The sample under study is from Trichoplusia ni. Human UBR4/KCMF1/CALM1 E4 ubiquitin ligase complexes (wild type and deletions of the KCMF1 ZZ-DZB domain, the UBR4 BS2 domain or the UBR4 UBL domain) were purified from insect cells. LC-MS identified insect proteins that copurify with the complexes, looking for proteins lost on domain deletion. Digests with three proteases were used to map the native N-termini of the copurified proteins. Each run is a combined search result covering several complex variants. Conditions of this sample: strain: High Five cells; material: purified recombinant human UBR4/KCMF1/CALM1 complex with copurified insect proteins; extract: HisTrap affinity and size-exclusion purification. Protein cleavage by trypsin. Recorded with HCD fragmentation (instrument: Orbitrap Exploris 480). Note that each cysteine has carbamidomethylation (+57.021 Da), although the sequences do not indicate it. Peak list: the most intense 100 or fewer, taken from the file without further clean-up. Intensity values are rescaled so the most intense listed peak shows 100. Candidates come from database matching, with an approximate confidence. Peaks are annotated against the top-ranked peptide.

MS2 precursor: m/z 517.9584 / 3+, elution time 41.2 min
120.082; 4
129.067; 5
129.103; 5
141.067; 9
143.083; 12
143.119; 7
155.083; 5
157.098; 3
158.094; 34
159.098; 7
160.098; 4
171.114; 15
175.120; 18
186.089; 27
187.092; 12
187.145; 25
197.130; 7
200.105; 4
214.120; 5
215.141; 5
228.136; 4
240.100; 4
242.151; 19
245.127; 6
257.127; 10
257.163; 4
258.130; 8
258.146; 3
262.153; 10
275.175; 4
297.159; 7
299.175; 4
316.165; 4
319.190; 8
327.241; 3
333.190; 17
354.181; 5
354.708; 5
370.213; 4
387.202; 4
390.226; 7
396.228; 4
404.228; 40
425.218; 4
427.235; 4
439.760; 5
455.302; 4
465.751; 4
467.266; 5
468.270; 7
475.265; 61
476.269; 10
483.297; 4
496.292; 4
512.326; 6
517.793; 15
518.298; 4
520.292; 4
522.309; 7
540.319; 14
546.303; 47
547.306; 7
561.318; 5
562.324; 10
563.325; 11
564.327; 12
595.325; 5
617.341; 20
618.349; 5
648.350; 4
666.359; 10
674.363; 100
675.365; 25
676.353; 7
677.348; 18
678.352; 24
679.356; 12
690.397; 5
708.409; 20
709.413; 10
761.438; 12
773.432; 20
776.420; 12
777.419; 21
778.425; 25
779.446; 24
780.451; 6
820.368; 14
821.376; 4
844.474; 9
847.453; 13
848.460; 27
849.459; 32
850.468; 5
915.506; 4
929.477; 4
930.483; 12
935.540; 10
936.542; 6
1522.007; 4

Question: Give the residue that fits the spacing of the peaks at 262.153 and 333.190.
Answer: The peaks are 71.037 apart, matching alanine (A) with residue mass 71.037.

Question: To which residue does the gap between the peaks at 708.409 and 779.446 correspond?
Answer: The spacing of 71.037 matches alanine (A), whose residue mass is 71.037.

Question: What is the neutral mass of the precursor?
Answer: Computed: 1550.853 Da. Method: (m/z − 1.00728) × 3.

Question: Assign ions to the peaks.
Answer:
ion	m/z
y1	175.120
y2	262.153
y3	333.190
y4	404.228
y5	475.265
y6	546.303
y7	617.341
y8	674.363
y9	773.432
y10	844.474
y11	915.506
b2	171.114
b3	242.151
b6	483.297
b7	540.319
b9	708.409
b10	779.446
b12	935.540
y1-NH3	158.094
y2-NH3	245.127
y3-NH3	316.165
y4-NH3	387.202
b7-H2O	522.309
b9-H2O	690.397
b10-H2O	761.438
a2	143.119
a6	455.302
a7	512.326
GA internal	129.067
VG-CO internal	129.103
AA internal	143.083
GP internal	155.083
VG internal	157.098
GAG internal	186.089
GAA internal	200.105
AAA internal	214.120
AVG internal	228.136
AGPA internal	297.159
GALG internal	299.175
PAAVG internal	396.228
PAAVGA internal	467.266
y1-NH3 isotope	159.098
y5 isotope	476.269
y6 isotope	547.306
y7 isotope	618.349
y8 isotope	675.365
b9 isotope	709.413
b10 isotope	780.451
b12 isotope	936.542

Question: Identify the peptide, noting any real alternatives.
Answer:
1) LGALGAGPAAVGAAAAASR: 99%

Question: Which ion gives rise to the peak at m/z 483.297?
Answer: The ion at m/z 483.297 is b6, corresponding to the first 6 residues (LGALGA), charge 1+.

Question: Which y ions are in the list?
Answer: y1, y2, y3, y4, y5, y6, y7, y8, y9, y10 and y11.

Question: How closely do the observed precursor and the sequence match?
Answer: Computed m/z 517.9582, giving +0.3 ppm error.